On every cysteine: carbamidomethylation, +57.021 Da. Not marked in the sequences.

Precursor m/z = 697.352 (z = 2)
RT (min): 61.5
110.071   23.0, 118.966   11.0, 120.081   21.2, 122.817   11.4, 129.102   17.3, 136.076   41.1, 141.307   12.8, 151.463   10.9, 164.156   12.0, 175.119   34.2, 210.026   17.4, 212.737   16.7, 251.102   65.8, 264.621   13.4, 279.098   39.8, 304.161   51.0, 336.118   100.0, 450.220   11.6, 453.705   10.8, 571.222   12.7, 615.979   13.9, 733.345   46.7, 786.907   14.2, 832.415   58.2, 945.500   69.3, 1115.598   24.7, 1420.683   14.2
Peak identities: 175.119 -> y_1 +R | 304.161 -> y_2 +E | 733.345 -> y_6 | 832.415 -> y_7 +V | 945.500 -> y_8 +L | 1115.598 -> y_10 +GL | 279.098 -> b_2 +DY | 336.118 -> b_3 +G | 251.102 -> a_2 | 136.076 -> immonium Y
Best hit: DYGLLVNSLDER 0.99
Mods: none
Formula: C60H96N16O22
Calculated mass: 1392.6885 Da
Bonds covered: 7 of 11
Protein's organism: Rattus norvegicus
Stretches of unproven order: D1-Y2, N7-D10

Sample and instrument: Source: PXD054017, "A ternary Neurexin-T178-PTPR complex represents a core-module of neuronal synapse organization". Species listed for the study: Mus musculus and Rattus norvegicus. Digestion protease: trypsin.